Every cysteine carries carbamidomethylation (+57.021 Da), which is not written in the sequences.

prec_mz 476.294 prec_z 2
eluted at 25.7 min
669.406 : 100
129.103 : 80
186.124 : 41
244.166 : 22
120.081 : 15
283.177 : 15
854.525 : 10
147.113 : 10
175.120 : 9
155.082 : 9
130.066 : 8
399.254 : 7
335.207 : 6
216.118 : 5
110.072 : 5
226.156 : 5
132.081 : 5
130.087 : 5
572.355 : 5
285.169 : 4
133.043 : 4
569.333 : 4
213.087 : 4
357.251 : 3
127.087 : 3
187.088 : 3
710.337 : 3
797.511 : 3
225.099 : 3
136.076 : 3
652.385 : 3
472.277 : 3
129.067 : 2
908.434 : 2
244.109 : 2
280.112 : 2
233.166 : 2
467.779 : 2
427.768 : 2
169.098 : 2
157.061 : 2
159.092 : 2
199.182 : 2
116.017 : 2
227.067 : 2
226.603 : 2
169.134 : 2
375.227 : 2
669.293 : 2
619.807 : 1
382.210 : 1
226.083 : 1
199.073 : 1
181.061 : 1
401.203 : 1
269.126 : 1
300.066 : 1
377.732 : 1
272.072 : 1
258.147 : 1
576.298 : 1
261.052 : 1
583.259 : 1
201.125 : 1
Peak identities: 175.120 (y1 +R); 572.355 (y5); 669.406 (y6 +P); 335.207 (y6++); 399.254 (y7++ +K); 854.525 (y8 +G); 427.768 (y8++); 155.082 (b2 +PG); 283.177 (b3 +K); 652.385 (y6-NH3); 127.087 (a2); 467.779 (precursor-NH3++); 269.126 (internal-PGN); 382.210 (internal-PGNL)
What it could be:
1) PGKPGNLLR (very strong)
Elemental formula: C42H74N14O11 | Matched intensity: 38% | Cleavages seen: 5 of 8 | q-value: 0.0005

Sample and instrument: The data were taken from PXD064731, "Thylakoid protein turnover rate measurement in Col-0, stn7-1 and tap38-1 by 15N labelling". This one is from Arabidopsis thaliana. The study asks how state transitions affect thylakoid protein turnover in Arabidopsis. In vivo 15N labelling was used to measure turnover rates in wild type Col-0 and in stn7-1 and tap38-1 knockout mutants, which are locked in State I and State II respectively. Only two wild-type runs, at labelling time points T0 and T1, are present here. The sample: strain: Col-0; genotype: wild type; treatment: 15N metabolic labelling. Digestion protease: trypsin. Instrument: Orbitrap Exploris 240; fragmentation: HCD.